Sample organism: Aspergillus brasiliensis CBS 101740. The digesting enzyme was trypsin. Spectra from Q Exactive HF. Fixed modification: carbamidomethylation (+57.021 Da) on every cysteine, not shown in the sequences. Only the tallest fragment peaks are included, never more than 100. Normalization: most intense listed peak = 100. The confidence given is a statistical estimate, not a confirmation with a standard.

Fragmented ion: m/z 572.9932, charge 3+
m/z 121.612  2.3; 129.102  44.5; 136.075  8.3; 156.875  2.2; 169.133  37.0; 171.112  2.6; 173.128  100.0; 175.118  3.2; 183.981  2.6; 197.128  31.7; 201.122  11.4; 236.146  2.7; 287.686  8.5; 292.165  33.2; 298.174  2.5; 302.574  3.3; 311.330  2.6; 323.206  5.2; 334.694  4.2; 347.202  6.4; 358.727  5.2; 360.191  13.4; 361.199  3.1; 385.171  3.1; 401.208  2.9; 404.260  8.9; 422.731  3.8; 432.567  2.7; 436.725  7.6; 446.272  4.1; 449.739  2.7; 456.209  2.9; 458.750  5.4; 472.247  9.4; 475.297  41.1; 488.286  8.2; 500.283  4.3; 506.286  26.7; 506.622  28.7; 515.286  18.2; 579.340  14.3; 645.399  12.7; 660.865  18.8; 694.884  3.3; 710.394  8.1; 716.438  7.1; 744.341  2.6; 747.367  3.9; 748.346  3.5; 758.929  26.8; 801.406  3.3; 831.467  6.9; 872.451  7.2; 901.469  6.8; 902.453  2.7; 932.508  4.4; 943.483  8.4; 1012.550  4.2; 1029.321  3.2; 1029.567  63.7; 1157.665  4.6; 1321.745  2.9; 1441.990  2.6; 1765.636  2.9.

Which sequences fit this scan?
SLPVYKPTDAAVATRK (prob. 99%)

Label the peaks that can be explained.
404.260 y3 | 475.297 y4 | 287.686 y5²⁺ | 645.399 y6 | 323.206 y6²⁺ | 716.438 y7 | 358.727 y7²⁺ | 831.467 y8 | 932.508 y9 | 1029.567 y10 | 515.286 y10²⁺ | 1157.665 y11 | 579.340 y11²⁺ | 660.865 y12²⁺ | 710.394 y13²⁺ | 758.929 y14²⁺ | 201.122 b2 | 298.174 b3 | 129.102 y1-H2O | 1012.550 y10-NH3 | 506.286 y10-H2O²⁺ | 173.128 a2 | 169.133 PV-CO internal | 171.112 AV internal | 197.128 PV internal | 292.165 YK internal | 360.191 PVY internal | 385.171 PTDA internal | 456.209 PTDAA internal | 488.286 PVYK internal | 136.075 imm Y

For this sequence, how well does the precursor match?
From the calculated m/z, 572.9929, an error of +0.4 ppm follows.

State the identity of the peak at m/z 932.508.
The peak at m/z 932.508 belongs to y9, i.e. the last 9 residues (TDAAVATRK), charge 1+.

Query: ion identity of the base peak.
The m/z 173.128 peak is a2, meaning the first 2 residues (SL), charge 1+, minus CO.